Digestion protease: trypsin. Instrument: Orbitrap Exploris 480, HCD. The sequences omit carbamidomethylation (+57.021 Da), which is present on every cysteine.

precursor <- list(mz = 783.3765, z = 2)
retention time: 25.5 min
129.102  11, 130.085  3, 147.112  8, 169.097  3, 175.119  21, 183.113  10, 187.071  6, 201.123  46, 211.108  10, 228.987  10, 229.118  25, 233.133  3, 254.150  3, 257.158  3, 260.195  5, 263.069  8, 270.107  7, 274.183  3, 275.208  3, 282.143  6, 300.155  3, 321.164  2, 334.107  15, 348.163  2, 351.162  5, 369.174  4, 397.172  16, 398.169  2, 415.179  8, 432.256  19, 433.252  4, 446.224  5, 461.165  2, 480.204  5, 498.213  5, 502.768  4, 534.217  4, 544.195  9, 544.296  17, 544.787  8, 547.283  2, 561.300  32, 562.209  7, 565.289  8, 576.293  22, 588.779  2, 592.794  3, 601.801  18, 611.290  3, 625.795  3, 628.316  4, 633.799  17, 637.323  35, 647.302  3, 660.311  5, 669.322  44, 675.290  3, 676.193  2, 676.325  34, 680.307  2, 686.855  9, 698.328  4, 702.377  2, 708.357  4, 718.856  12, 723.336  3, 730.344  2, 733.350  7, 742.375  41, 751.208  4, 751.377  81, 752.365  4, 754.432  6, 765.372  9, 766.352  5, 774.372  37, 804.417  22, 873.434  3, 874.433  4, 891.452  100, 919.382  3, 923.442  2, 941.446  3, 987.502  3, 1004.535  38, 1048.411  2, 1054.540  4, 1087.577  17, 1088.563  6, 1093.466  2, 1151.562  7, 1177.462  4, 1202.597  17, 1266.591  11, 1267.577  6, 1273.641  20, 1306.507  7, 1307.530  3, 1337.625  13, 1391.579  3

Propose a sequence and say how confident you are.
EVADM(+15.99)ISKDEGTVR - 0.99

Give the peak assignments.
175.119 [y1] | 187.071 [int AD] | 201.123 [a2] | 211.108 [b2-H2O] | 229.118 [b2] | 257.158 [y2-NH3] | 263.069 [int DM(+15.99)] | 274.183 [y2] | 282.143 [b3-H2O] | 300.155 [b3] | 334.107 [int ADM(+15.99)] | 397.172 [b4-H2O] | 415.179 [b4] | 432.256 [y4] | 446.224 [y8++] | 502.768 [y9++] | 534.217 [a5] | 561.300 [y5] | 562.209 [b5] | 576.293 [y10++] | 601.801 [y11-CH4SO++] | 633.799 [y11++] | 637.323 [y12-CH4SO++] | 647.302 [a6] | 660.311 [y12-H2O++] | 669.322 [y12++] | 675.290 [b6] | 676.325 [y6] | 686.855 [y13-CH4SO++] | 698.328 [b7-CH4SO] | 718.856 [y13++] | 751.377 [prec-CH4SO++] | 774.372 [prec-H2O++] | 804.417 [y7] | 873.434 [y8-H2O] | 874.433 [y8-NH3] | 891.452 [y8] | 987.502 [y9-NH3] | 1004.535 [y9] | 1087.577 [y10-CH4SO] | 1151.562 [y10] | 1202.597 [y11-CH4SO] | 1266.591 [y11] | 1273.641 [y12-CH4SO] | 1337.625 [y12]

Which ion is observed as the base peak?
You are looking at y8 at m/z 891.452, which corresponds to the last 8 residues (SKDEGTVR), charge 1+.